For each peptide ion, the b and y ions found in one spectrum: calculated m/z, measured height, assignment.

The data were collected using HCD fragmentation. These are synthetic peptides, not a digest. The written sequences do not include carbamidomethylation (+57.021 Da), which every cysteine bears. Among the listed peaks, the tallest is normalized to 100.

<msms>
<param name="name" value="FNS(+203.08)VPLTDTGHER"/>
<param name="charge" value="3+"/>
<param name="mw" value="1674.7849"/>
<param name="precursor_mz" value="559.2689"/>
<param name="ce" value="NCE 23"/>
<peak_list>
  <Peak mz="175.119" intensity="1.0" assignment="y1"/>
  <Peak mz="262.119" intensity="14.0" assignment="b2"/>
  <Peak mz="304.162" intensity="1.0" assignment="y2"/>
  <Peak mz="513.254" intensity="38.0" assignment="y9 2+"/>
  <Peak mz="562.788" intensity="6.0" assignment="y10 2+"/>
  <Peak mz="599.290" intensity="3.0" assignment="y5"/>
  <Peak mz="714.317" intensity="3.0" assignment="y6"/>
  <Peak mz="815.364" intensity="5.0" assignment="y7"/>
  <Peak mz="928.448" intensity="2.0" assignment="y8"/>
  <Peak mz="1025.501" intensity="100.0" assignment="y9"/>
  <Peak mz="1124.569" intensity="2.0" assignment="y10"/>
</peak_list>
</msms>

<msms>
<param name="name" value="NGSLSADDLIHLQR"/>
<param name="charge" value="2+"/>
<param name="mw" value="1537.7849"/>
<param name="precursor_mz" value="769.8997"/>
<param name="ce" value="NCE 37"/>
<peak_list>
  <Peak mz="172.072" intensity="41.0" assignment="b2"/>
  <Peak mz="175.119" intensity="20.0" assignment="y1"/>
  <Peak mz="259.104" intensity="36.0" assignment="b3"/>
  <Peak mz="303.178" intensity="22.0" assignment="y2"/>
  <Peak mz="372.188" intensity="2.0" assignment="b4"/>
  <Peak mz="416.262" intensity="33.0" assignment="y3"/>
  <Peak mz="447.761" intensity="2.0" assignment="y7 2+"/>
  <Peak mz="459.220" intensity="2.0" assignment="b5"/>
  <Peak mz="505.275" intensity="3.0" assignment="y8 2+"/>
  <Peak mz="540.793" intensity="4.0" assignment="y9 2+"/>
  <Peak mz="553.320" intensity="75.0" assignment="y4"/>
  <Peak mz="584.309" intensity="8.0" assignment="y10 2+"/>
  <Peak mz="640.852" intensity="2.0" assignment="y11 2+"/>
  <Peak mz="666.405" intensity="31.0" assignment="y5"/>
  <Peak mz="712.878" intensity="1.0" assignment="y13 2+"/>
  <Peak mz="760.311" intensity="2.0" assignment="b8"/>
  <Peak mz="779.489" intensity="50.0" assignment="y6"/>
  <Peak mz="894.516" intensity="40.0" assignment="y7"/>
  <Peak mz="1009.543" intensity="46.0" assignment="y8"/>
  <Peak mz="1080.580" intensity="53.0" assignment="y9"/>
  <Peak mz="1123.538" intensity="2.0" assignment="b11"/>
  <Peak mz="1167.612" intensity="100.0" assignment="y10"/>
  <Peak mz="1280.696" intensity="25.0" assignment="y11"/>
  <Peak mz="1367.728" intensity="6.0" assignment="y12"/>
</peak_list>
</msms>

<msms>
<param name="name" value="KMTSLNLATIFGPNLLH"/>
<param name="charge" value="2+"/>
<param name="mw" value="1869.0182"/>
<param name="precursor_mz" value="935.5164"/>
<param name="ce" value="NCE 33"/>
<peak_list>
  <Peak mz="156.077" intensity="100.0" assignment="y1"/>
  <Peak mz="260.143" intensity="5.0" assignment="b2"/>
  <Peak mz="269.161" intensity="29.0" assignment="y2"/>
  <Peak mz="361.190" intensity="4.0" assignment="b3"/>
  <Peak mz="382.245" intensity="4.0" assignment="y3"/>
  <Peak mz="448.222" intensity="3.0" assignment="b4"/>
  <Peak mz="561.307" intensity="8.0" assignment="b5"/>
  <Peak mz="593.341" intensity="17.0" assignment="y5"/>
  <Peak mz="650.362" intensity="25.0" assignment="y6"/>
  <Peak mz="675.349" intensity="5.0" assignment="b6"/>
  <Peak mz="788.433" intensity="11.0" assignment="b7"/>
  <Peak mz="797.430" intensity="35.0" assignment="y7"/>
  <Peak mz="801.440" intensity="14.0" assignment="b15 2+"/>
  <Peak mz="859.471" intensity="11.0" assignment="b8"/>
  <Peak mz="871.469" intensity="7.0" assignment="y16 2+"/>
  <Peak mz="910.515" intensity="13.0" assignment="y8"/>
  <Peak mz="960.518" intensity="10.0" assignment="b9"/>
  <Peak mz="1011.562" intensity="18.0" assignment="y9"/>
  <Peak mz="1073.602" intensity="11.0" assignment="b10"/>
  <Peak mz="1082.599" intensity="18.0" assignment="y10"/>
  <Peak mz="1195.683" intensity="10.0" assignment="y11"/>
  <Peak mz="1220.671" intensity="8.0" assignment="b11"/>
  <Peak mz="1277.692" intensity="7.0" assignment="b12"/>
  <Peak mz="1309.726" intensity="9.0" assignment="y12"/>
</peak_list>
</msms>

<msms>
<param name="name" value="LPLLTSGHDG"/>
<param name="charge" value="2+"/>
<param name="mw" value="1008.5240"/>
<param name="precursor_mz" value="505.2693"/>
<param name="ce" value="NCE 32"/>
<peak_list>
  <Peak mz="191.066" intensity="4.0" assignment="y2"/>
  <Peak mz="211.144" intensity="84.0" assignment="b2"/>
  <Peak mz="324.228" intensity="33.0" assignment="b3"/>
  <Peak mz="328.125" intensity="22.0" assignment="y3"/>
  <Peak mz="385.147" intensity="16.0" assignment="y4"/>
  <Peak mz="410.240" intensity="2.0" assignment="b8 2+"/>
  <Peak mz="437.312" intensity="4.0" assignment="b4"/>
  <Peak mz="448.727" intensity="91.0" assignment="y9 2+"/>
  <Peak mz="467.753" intensity="1.0" assignment="b9 2+"/>
  <Peak mz="472.179" intensity="34.0" assignment="y5"/>
  <Peak mz="573.226" intensity="84.0" assignment="y6"/>
  <Peak mz="682.413" intensity="1.0" assignment="b7"/>
  <Peak mz="686.310" intensity="100.0" assignment="y7"/>
  <Peak mz="799.394" intensity="67.0" assignment="y8"/>
  <Peak mz="896.447" intensity="26.0" assignment="y9"/>
</peak_list>
</msms>

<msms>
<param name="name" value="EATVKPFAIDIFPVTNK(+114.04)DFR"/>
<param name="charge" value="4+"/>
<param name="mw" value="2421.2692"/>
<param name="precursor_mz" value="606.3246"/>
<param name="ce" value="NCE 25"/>
<peak_list>
  <Peak mz="175.119" intensity="1.0" assignment="y1"/>
  <Peak mz="201.087" intensity="3.0" assignment="b2"/>
  <Peak mz="322.187" intensity="15.0" assignment="y2"/>
  <Peak mz="397.201" intensity="1.0" assignment="y5 2+"/>
  <Peak mz="413.216" intensity="2.0" assignment="y9 3+"/>
  <Peak mz="437.214" intensity="3.0" assignment="y3"/>
  <Peak mz="447.725" intensity="4.0" assignment="y6 2+"/>
  <Peak mz="450.910" intensity="1.0" assignment="y10 3+"/>
  <Peak mz="526.947" intensity="6.0" assignment="y12 3+"/>
  <Peak mz="536.787" intensity="6.0" assignment="b10 2+"/>
  <Peak mz="545.786" intensity="100.0" assignment="y8 2+"/>
  <Peak mz="593.329" intensity="2.0" assignment="b11 2+"/>
  <Peak mz="619.320" intensity="61.0" assignment="y9 2+"/>
  <Peak mz="632.000" intensity="1.0" assignment="y15 3+"/>
  <Peak mz="666.864" intensity="1.0" assignment="b12 2+"/>
  <Peak mz="674.698" intensity="4.0" assignment="y16 3+"/>
  <Peak mz="675.862" intensity="11.0" assignment="y10 2+"/>
  <Peak mz="679.352" intensity="2.0" assignment="y4"/>
  <Peak mz="707.721" intensity="2.0" assignment="y17 3+"/>
  <Peak mz="733.375" intensity="39.0" assignment="y11 2+"/>
  <Peak mz="741.404" intensity="6.0" assignment="y18 3+"/>
  <Peak mz="789.917" intensity="7.0" assignment="y12 2+"/>
  <Peak mz="793.395" intensity="5.0" assignment="y5"/>
  <Peak mz="825.436" intensity="1.0" assignment="y13 2+"/>
  <Peak mz="844.456" intensity="7.0" assignment="b8"/>
  <Peak mz="872.469" intensity="2.0" assignment="b16 2+"/>
  <Peak mz="894.443" intensity="13.0" assignment="y6"/>
  <Peak mz="947.497" intensity="2.0" assignment="y15 2+"/>
  <Peak mz="993.511" intensity="4.0" assignment="y7"/>
  <Peak mz="1072.567" intensity="5.0" assignment="b10"/>
  <Peak mz="1090.564" intensity="23.0" assignment="y8"/>
  <Peak mz="1185.651" intensity="1.0" assignment="b11"/>
  <Peak mz="1237.632" intensity="2.0" assignment="y9"/>
</peak_list>
</msms>

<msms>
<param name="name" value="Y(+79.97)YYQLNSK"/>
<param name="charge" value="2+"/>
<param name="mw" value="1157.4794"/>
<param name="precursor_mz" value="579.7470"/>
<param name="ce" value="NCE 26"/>
<peak_list>
  <Peak mz="147.113" intensity="4.0" assignment="y1"/>
  <Peak mz="234.145" intensity="11.0" assignment="y2"/>
  <Peak mz="348.188" intensity="22.0" assignment="y3"/>
  <Peak mz="376.701" intensity="5.0" assignment="y6 2+"/>
  <Peak mz="407.100" intensity="34.0" assignment="b2"/>
  <Peak mz="458.232" intensity="5.0" assignment="y7 2+"/>
  <Peak mz="461.272" intensity="34.0" assignment="y4"/>
  <Peak mz="570.164" intensity="9.0" assignment="b3"/>
  <Peak mz="589.330" intensity="37.0" assignment="y5"/>
  <Peak mz="698.222" intensity="5.0" assignment="b4"/>
  <Peak mz="752.394" intensity="100.0" assignment="y6"/>
  <Peak mz="811.306" intensity="4.0" assignment="b5"/>
  <Peak mz="915.457" intensity="11.0" assignment="y7"/>
</peak_list>
</msms>

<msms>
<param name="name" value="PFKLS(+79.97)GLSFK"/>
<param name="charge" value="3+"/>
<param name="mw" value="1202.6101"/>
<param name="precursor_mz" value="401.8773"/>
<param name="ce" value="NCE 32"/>
<peak_list>
  <Peak mz="147.113" intensity="91.0" assignment="y1"/>
  <Peak mz="243.657" intensity="4.0" assignment="b4 2+"/>
  <Peak mz="245.128" intensity="20.0" assignment="b2"/>
  <Peak mz="294.181" intensity="48.0" assignment="y2"/>
  <Peak mz="373.223" intensity="16.0" assignment="b3"/>
  <Peak mz="381.213" intensity="100.0" assignment="y3"/>
  <Peak mz="480.252" intensity="11.0" assignment="y8 2+"/>
  <Peak mz="486.307" intensity="12.0" assignment="b4"/>
  <Peak mz="494.297" intensity="14.0" assignment="y4"/>
  <Peak mz="551.319" intensity="28.0" assignment="y5"/>
  <Peak mz="553.786" intensity="8.0" assignment="y9 2+"/>
  <Peak mz="718.317" intensity="7.0" assignment="y6"/>
</peak_list>
</msms>

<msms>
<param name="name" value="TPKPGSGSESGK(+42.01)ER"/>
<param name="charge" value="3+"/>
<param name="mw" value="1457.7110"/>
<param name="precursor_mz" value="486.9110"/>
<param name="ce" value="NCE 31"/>
<peak_list>
  <Peak mz="175.119" intensity="9.0" assignment="y1"/>
  <Peak mz="199.108" intensity="6.0" assignment="b2"/>
  <Peak mz="237.637" intensity="2.0" assignment="y3 2+"/>
  <Peak mz="266.148" intensity="6.0" assignment="y4 2+"/>
  <Peak mz="304.162" intensity="21.0" assignment="y2"/>
  <Peak mz="309.664" intensity="15.0" assignment="y5 2+"/>
  <Peak mz="313.169" intensity="1.0" assignment="b7 2+"/>
  <Peak mz="327.203" intensity="6.0" assignment="b3"/>
  <Peak mz="356.685" intensity="7.0" assignment="b8 2+"/>
  <Peak mz="421.206" intensity="5.0" assignment="b9 2+"/>
  <Peak mz="464.722" intensity="2.0" assignment="b10 2+"/>
  <Peak mz="474.267" intensity="14.0" assignment="y3"/>
  <Peak mz="531.289" intensity="62.0" assignment="y4"/>
  <Peak mz="566.765" intensity="11.0" assignment="y11 2+"/>
  <Peak mz="568.309" intensity="5.0" assignment="b6"/>
  <Peak mz="618.321" intensity="100.0" assignment="y5"/>
  <Peak mz="625.330" intensity="17.0" assignment="b7"/>
  <Peak mz="630.813" intensity="6.0" assignment="y12 2+"/>
  <Peak mz="679.339" intensity="4.0" assignment="y13 2+"/>
  <Peak mz="712.362" intensity="17.0" assignment="b8"/>
  <Peak mz="747.363" intensity="17.0" assignment="y6"/>
  <Peak mz="834.395" intensity="3.0" assignment="y7"/>
  <Peak mz="841.405" intensity="8.0" assignment="b9"/>
  <Peak mz="891.417" intensity="1.0" assignment="y8"/>
  <Peak mz="1132.523" intensity="3.0" assignment="y11"/>
</peak_list>
</msms>

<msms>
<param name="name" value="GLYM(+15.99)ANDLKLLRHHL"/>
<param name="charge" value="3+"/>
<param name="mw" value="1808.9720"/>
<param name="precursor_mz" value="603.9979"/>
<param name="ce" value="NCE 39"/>
<peak_list>
  <Peak mz="136.078" intensity="100.0" assignment="imm. Y"/>
  <Peak mz="171.113" intensity="11.0" assignment="b2"/>
  <Peak mz="269.161" intensity="18.0" assignment="y2"/>
  <Peak mz="334.176" intensity="6.0" assignment="b3"/>
  <Peak mz="406.220" intensity="9.0" assignment="y3"/>
  <Peak mz="458.796" intensity="6.0" assignment="y7 2+"/>
  <Peak mz="515.338" intensity="11.0" assignment="y8 2+"/>
  <Peak mz="562.321" intensity="14.0" assignment="y4"/>
  <Peak mz="629.873" intensity="4.0" assignment="y10 2+"/>
  <Peak mz="665.391" intensity="20.0" assignment="y11 2+"/>
  <Peak mz="675.405" intensity="20.0" assignment="y5"/>
  <Peak mz="738.909" intensity="7.0" assignment="y12 2+"/>
  <Peak mz="788.489" intensity="29.0" assignment="y6"/>
  <Peak mz="916.584" intensity="20.0" assignment="y7"/>
  <Peak mz="1029.668" intensity="8.0" assignment="y8"/>
  <Peak mz="1144.695" intensity="4.0" assignment="y9"/>
  <Peak mz="1258.738" intensity="5.0" assignment="y10"/>
  <Peak mz="1329.775" intensity="4.0" assignment="y11"/>
</peak_list>
</msms>

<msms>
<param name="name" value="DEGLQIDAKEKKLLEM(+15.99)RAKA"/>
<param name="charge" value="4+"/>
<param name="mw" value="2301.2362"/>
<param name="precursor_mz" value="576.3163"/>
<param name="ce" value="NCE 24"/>
<peak_list>
  <Peak mz="245.077" intensity="19.6" assignment="b2"/>
  <Peak mz="302.098" intensity="7.1" assignment="b3"/>
  <Peak mz="415.182" intensity="1.8" assignment="b4"/>
  <Peak mz="511.304" intensity="3.6" assignment="y13 3+"/>
  <Peak mz="549.647" intensity="1.8" assignment="y14 3+"/>
  <Peak mz="587.341" intensity="7.1" assignment="y15 3+"/>
  <Peak mz="630.028" intensity="17.9" assignment="y16 3+"/>
  <Peak mz="667.722" intensity="7.1" assignment="y17 3+"/>
  <Peak mz="686.729" intensity="100.0" assignment="y18 3+"/>
  <Peak mz="823.967" intensity="1.8" assignment="y14 2+"/>
</peak_list>
</msms>

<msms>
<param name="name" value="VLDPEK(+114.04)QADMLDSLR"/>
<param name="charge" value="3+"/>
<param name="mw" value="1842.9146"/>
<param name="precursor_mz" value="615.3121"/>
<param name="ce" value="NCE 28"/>
<peak_list>
  <Peak mz="175.119" intensity="7.0" assignment="y1"/>
  <Peak mz="213.160" intensity="29.0" assignment="b2"/>
  <Peak mz="288.203" intensity="2.0" assignment="y2"/>
  <Peak mz="328.187" intensity="23.0" assignment="b3"/>
  <Peak mz="375.235" intensity="12.0" assignment="y3"/>
  <Peak mz="490.262" intensity="25.0" assignment="y4"/>
  <Peak mz="554.282" intensity="3.0" assignment="b5"/>
  <Peak mz="603.346" intensity="23.0" assignment="y5"/>
  <Peak mz="645.827" intensity="11.0" assignment="y10 2+"/>
  <Peak mz="710.348" intensity="3.0" assignment="y11 2+"/>
  <Peak mz="734.387" intensity="18.0" assignment="y6"/>
  <Peak mz="758.875" intensity="100.0" assignment="y12 2+"/>
  <Peak mz="816.388" intensity="62.0" assignment="y13 2+"/>
  <Peak mz="849.413" intensity="22.0" assignment="y7"/>
  <Peak mz="872.930" intensity="12.0" assignment="y14 2+"/>
  <Peak mz="920.451" intensity="25.0" assignment="y8"/>
  <Peak mz="1048.509" intensity="15.0" assignment="y9"/>
</peak_list>
</msms>

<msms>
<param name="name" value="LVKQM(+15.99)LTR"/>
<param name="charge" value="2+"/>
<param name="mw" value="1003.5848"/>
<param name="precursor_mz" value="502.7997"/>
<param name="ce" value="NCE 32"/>
<peak_list>
  <Peak mz="175.119" intensity="12.0" assignment="y1"/>
  <Peak mz="213.160" intensity="16.0" assignment="b2"/>
  <Peak mz="276.167" intensity="5.0" assignment="y2"/>
  <Peak mz="389.251" intensity="4.0" assignment="y3"/>
  <Peak mz="396.723" intensity="100.0" assignment="y6 2+"/>
  <Peak mz="446.258" intensity="34.0" assignment="y7 2+"/>
  <Peak mz="469.313" intensity="5.0" assignment="b4"/>
  <Peak mz="536.286" intensity="15.0" assignment="y4"/>
  <Peak mz="616.349" intensity="2.0" assignment="b5"/>
  <Peak mz="664.345" intensity="50.0" assignment="y5"/>
  <Peak mz="729.433" intensity="10.0" assignment="b6"/>
  <Peak mz="792.440" intensity="57.0" assignment="y6"/>
  <Peak mz="891.508" intensity="5.0" assignment="y7"/>
</peak_list>
</msms>

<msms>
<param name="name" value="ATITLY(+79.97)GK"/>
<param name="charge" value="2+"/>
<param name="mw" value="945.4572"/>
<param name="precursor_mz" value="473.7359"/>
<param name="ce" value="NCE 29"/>
<peak_list>
  <Peak mz="147.113" intensity="1.0" assignment="y1"/>
  <Peak mz="173.092" intensity="17.0" assignment="b2"/>
  <Peak mz="204.134" intensity="5.0" assignment="y2"/>
  <Peak mz="331.151" intensity="1.0" assignment="y5 2+"/>
  <Peak mz="387.224" intensity="3.0" assignment="b4"/>
  <Peak mz="387.694" intensity="3.0" assignment="y6 2+"/>
  <Peak mz="447.164" intensity="32.0" assignment="y3"/>
  <Peak mz="560.248" intensity="37.0" assignment="y4"/>
  <Peak mz="661.296" intensity="100.0" assignment="y5"/>
  <Peak mz="774.380" intensity="38.0" assignment="y6"/>
  <Peak mz="875.427" intensity="3.0" assignment="y7"/>
</peak_list>
</msms>